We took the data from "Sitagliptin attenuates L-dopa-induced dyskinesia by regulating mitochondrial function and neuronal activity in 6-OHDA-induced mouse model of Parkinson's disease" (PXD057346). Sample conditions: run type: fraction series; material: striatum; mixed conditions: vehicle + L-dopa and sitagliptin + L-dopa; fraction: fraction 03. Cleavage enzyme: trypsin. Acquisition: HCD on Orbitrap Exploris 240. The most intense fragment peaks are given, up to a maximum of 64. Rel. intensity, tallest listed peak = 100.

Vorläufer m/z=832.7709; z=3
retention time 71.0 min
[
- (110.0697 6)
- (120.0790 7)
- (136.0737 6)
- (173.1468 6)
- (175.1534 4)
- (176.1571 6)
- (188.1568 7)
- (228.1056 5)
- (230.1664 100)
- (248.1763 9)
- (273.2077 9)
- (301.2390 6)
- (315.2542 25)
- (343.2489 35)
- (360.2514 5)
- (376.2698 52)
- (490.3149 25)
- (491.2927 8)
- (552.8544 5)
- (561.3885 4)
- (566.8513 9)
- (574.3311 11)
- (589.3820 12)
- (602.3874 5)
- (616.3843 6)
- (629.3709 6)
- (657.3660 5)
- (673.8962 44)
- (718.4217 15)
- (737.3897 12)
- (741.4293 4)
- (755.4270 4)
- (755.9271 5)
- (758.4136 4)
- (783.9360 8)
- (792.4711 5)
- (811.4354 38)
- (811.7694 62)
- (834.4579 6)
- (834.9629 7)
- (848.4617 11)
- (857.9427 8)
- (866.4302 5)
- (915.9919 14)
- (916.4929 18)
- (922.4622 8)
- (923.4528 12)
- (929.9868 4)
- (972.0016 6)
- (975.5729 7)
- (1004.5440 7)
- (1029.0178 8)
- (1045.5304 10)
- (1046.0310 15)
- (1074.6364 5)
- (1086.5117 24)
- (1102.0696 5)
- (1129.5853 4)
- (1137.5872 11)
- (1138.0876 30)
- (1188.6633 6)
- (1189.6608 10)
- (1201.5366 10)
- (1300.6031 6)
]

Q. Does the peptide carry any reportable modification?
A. Yes. Mods: a TMT 6/10/11-plex tag on the N-terminus, a TMT 6/10/11-plex tag on K6, oxidation on M13 and a TMT 6/10/11-plex tag on K15.

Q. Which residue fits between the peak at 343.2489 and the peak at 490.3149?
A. The difference is 147.0660, which corresponds to phenylalanine (F), residue mass 147.0684.

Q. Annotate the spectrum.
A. 376.2698 y1, 491.2927 y2, 343.2489 b1, 490.3149 b2, 589.3820 b3, 718.4217 b4, 566.8513 b6++, 616.3843 b7++, 673.8962 b8++, 755.4270 b9++, 783.9360 b10++, 848.4617 b11++, 929.9868 b12++, 574.3311 y3-CH4SO, 737.3897 y4-CH4SO, 866.4302 y5-CH4SO, 923.4528 y6-CH4SO, 1086.5117 y7-CH4SO, 1201.5366 y8-CH4SO, 1300.6031 y9-CH4SO, 315.2542 a1, 561.3885 a3, 811.4354 p-CH4SO+++, 629.3709 internal GK[TMT6plex]VD, 120.0790 F immonium, 136.0737 Y immonium, 230.1664 cleaved tag, 755.9271 b9++ isotope, 811.7694 p-CH4SO+++ isotope

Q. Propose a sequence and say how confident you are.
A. [TMT6plex]-IFVEGK[TMT6plex]VDYGEYM[Oxidation]DK[TMT6plex] 0.99

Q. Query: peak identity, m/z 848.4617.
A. mz=848.4617; ion=b11++; description=the first 11 residues (IFVEGKVDYGE), charge 2+